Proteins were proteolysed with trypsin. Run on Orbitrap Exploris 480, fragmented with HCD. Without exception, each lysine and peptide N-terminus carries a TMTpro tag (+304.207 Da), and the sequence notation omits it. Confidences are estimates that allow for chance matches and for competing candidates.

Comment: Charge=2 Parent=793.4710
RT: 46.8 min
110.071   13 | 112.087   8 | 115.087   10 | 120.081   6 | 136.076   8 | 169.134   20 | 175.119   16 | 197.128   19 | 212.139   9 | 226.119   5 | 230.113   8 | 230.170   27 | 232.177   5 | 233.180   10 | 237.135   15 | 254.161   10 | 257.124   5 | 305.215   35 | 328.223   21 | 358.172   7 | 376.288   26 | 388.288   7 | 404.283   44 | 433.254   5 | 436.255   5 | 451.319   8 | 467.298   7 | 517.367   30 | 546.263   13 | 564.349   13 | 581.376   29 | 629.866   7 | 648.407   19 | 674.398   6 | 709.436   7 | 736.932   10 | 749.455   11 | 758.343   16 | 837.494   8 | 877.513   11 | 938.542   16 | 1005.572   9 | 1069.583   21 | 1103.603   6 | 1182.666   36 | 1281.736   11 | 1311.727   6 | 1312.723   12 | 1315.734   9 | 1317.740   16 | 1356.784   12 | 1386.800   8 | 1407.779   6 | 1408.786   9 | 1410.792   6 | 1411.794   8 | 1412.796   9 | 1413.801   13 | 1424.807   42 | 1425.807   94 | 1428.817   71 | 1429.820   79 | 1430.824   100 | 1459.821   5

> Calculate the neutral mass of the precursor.
The neutral mass is 1584.927 Da, from (m/z − 1.00728) × 2.

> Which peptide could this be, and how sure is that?
1. VLMTQQPRPVL (prob. 99%)

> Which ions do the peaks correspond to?
* 112.087 = R-NH3 immonium
* 305.215 = intact tag
* 328.223 = y3
* 358.172 = internal TQQ
* 376.288 = a1
* 404.283 = b1
* 467.298 = y4-NH3
* 517.367 = b2
* 564.349 = y5-NH3
* 581.376 = y5
* 629.866 = b8++
* 648.407 = b3
* 709.436 = y6
* 749.455 = b4
* 837.494 = y7
* 877.513 = b5
* 938.542 = y8
* 1005.572 = b6
* 1069.583 = y9
* 1182.666 = y10

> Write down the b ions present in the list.
b1, b2, b3, b4, b5, b6 and b8.

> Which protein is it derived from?
H/ACA ribonucleoprotein complex subunit 3 (NOP10, Q9NPE3), residues 54 to 64.